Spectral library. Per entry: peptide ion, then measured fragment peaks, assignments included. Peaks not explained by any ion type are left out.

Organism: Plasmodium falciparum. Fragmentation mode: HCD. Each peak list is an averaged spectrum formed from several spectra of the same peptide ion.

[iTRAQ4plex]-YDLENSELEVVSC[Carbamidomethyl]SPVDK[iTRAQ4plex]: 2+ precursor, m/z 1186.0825
102.055 / 0.02 [immonium E];
136.076 / 0.11 [immonium Y];
145.109 / 0.23 [intact tag];
201.124 / 0.02 [internal-DL-CO];
215.139 / 0.03 [internal-LE-CO];
216.098 / 0.03 [internal-EN-CO];
226.083 / 0.02 [internal-EN-H2O];
229.120 / 0.03 [internal-DL];
243.135 / 0.06 [internal-LE];
244.093 / 0.05 [internal-EN];
280.180 / 0.03 [a1];
291.216 / 1.00 [y1];
308.173 / 0.11 [b1];
312.156 / 0.03 [internal-PVD];
399.189 / 0.02 [internal-SPVD];
406.244 / 0.29 [y2];
423.202 / 0.72 [b2];
508.291 / 0.13 [a3];
536.286 / 0.29 [b3];
602.366 / 0.67 [y4];
637.336 / 0.03 [a4];
665.329 / 0.47 [b4];
689.398 / 0.27 [y5];
779.373 / 0.31 [b5];
848.394 / 0.08 [b6-H2O];
849.432 / 0.14 [y6];
866.406 / 0.20 [b6];
918.454 / 0.02 [y15^2];
936.462 / 0.46 [y7];
967.449 / 0.03 [a7];
977.433 / 0.13 [b7-H2O];
995.448 / 0.34 [b7];
1035.533 / 0.28 [y8];
1091.515 / 0.03 [b8-NH3];
1108.536 / 0.17 [b8];
1134.596 / 0.13 [y9];
1237.575 / 0.25 [b9];
1263.645 / 0.09 [y10];
1336.643 / 0.11 [b10];
1376.726 / 0.08 [y11];
1435.704 / 0.02 [b11]
Confidence: 0.99

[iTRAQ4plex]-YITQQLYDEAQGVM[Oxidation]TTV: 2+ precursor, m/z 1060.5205
101.071 / 0.19 [immonium Q];
102.055 / 0.15 [immonium E];
136.076 / 1.00 [immonium Y];
145.109 / 0.82 [intact tag];
201.124 / 0.37 [y2-H2O];
304.133 / 0.27 [internal-GVM[Oxidation]];
308.174 / 0.41 [b1];
316.114 / 0.24 [internal-DEA];
421.258 / 0.37 [b2];
504.294 / 0.27 [b3-H2O];
632.354 / 0.18 [b4-H2O];
650.365 / 0.35 [b4];
778.428 / 0.83 [b5];
891.510 / 0.68 [b6];
1054.566 / 0.25 [b7];
1169.601 / 0.34 [b8]
Confidence: 0.99